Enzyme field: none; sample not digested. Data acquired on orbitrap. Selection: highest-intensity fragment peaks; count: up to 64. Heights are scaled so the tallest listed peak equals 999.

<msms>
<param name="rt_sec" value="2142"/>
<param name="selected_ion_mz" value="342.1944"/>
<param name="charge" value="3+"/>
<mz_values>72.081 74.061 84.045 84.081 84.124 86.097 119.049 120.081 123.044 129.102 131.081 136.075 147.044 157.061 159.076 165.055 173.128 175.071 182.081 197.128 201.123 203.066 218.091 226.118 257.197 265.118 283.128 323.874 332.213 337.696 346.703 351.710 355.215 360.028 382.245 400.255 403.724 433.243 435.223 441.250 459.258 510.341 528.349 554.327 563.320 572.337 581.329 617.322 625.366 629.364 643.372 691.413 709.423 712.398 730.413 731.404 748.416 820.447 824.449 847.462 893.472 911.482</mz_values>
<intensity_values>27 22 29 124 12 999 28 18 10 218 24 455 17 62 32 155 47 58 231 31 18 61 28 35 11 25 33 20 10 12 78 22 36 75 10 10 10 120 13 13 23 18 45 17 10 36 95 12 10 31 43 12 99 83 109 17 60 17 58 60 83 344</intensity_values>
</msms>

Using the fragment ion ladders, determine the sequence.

The neutral mass calculated from the precursor m/z 342.1944 and charge 3+ is 1023.561 Da.

Starting from water plus a proton (19.018), the y series reads from the C-terminus:
y1 182.081: +163.063 = Y
y2 283.128: +101.047 = T
y? 581.329: +298.201 = a stretch that the mass alone does not identify
y? 709.423: +128.094 = K
y? 824.449: +115.026 = D
y? 911.482: +87.033 = S
From the final y ion to the full peptide (MH+): 113.09 = L/I

The b ions, taken from the N-terminus, build up from a proton (1.007):
b2 201.123: +200.116 = perhaps L/I + S, or T + V (order unknown)
b? 572.337: +371.214 = a stretch that the mass alone does not identify

The complement of y 581.329 lies 128.09 from b 572.337: K
The complement of y 283.128 lies 170.11 from b 572.337: perhaps A + V, or G + L/I (order unknown)

From these steps alone: LSDKK{170.11}TY. Leu and Ile weigh the same, so both are written L.

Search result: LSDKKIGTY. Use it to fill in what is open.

IG accounts for the 170.11 gap (calc. 170.106).
The whole peptide comes to 1023.560 Da, against 1023.561 measured.

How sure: 99%
Fragment assignments:
mz,ion
74.06,immonium T
84.08,immonium K-17
86.10,immonium L/I
131.08,int GT-28
136.08,immonium Y
159.08,int GT
173.13,a2
175.07,int SD-28
182.08,y1
201.12,b2
203.07,int SD
257.20,int KK
265.12,y2-18
283.13,y2
346.70,y6-17^2
355.22,y6^2
400.26,int KIGT
403.72,y7-18^2
435.22,y4-18
459.26,int SDKK
554.33,b5-18
563.32,y5-18
572.34,b5
581.33,y5
691.41,y6-18
709.42,y6
824.45,y7
893.47,y8-18
911.48,y8